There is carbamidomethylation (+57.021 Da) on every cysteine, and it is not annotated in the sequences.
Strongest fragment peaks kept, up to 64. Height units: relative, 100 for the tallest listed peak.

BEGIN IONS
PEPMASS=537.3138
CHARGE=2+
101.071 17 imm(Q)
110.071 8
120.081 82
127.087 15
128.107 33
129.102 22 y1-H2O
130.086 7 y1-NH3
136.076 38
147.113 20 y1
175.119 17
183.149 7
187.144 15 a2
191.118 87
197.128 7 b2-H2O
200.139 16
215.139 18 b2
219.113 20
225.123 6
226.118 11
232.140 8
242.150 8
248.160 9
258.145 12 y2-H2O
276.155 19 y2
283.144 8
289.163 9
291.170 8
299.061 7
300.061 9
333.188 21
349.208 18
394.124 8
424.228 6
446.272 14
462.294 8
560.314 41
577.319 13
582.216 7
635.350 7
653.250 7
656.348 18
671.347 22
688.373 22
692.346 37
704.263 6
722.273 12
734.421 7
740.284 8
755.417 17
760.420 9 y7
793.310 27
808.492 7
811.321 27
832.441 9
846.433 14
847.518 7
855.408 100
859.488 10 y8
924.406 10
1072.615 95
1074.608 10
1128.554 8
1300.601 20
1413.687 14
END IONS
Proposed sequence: TLVGVISQEK - 90%
Calculated mass: 1072.6128 Da
Share of listed intensity explained: 13%
Bonds covered: 4 of 9
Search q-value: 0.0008
Neutral mass: 1072.613 Da

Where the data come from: The biological source of the sample is Nicotiana benthamiana. Conditions of this sample: material: leaf nuclear fractions and isolated Cajal bodies; extract: fluorescence-activated sorted nuclei and particles, crosslink reversed; method: label-free, Orbitrap Exploris 480, top20 HCD; pooled peak list. Cleaved with trypsin. Peaks come from MaxQuant's processed lists, in which most multiply charged fragments are given as 1+.